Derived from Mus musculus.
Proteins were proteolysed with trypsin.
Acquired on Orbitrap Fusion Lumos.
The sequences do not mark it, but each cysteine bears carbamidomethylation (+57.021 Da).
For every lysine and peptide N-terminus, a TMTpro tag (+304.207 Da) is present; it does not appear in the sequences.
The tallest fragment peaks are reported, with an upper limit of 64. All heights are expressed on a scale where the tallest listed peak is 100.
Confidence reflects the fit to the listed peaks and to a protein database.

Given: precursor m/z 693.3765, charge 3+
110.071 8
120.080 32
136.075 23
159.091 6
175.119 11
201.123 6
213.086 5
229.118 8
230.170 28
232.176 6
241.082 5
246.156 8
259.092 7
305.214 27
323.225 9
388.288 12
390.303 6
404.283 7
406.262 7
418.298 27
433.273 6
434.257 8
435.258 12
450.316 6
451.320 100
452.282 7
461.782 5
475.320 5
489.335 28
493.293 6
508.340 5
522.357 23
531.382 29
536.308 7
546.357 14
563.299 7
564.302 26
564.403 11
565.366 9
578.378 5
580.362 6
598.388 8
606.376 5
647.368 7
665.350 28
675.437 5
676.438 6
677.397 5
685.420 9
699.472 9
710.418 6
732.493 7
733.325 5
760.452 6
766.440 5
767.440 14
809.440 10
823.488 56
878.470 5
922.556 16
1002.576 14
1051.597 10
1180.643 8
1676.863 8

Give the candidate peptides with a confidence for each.
LIYEVEEMGGMAK 0.99

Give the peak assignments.
451.32,y1
823.49,b4
531.38,b2
418.30,b1
305.21,intact tag
136.08,imm Y
522.36,y2
922.56,b5
767.44,y5
1051.60,b6
1180.64,b7
710.42,y4
390.30,a1
676.44,b3-H2O

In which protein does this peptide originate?
Methylmalonyl-CoA mutase, mitochondrial (Mmut, P16332), residues 443 to 455.

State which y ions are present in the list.
y1, y2, y4 and y5.

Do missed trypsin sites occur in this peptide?
Zero missed sites.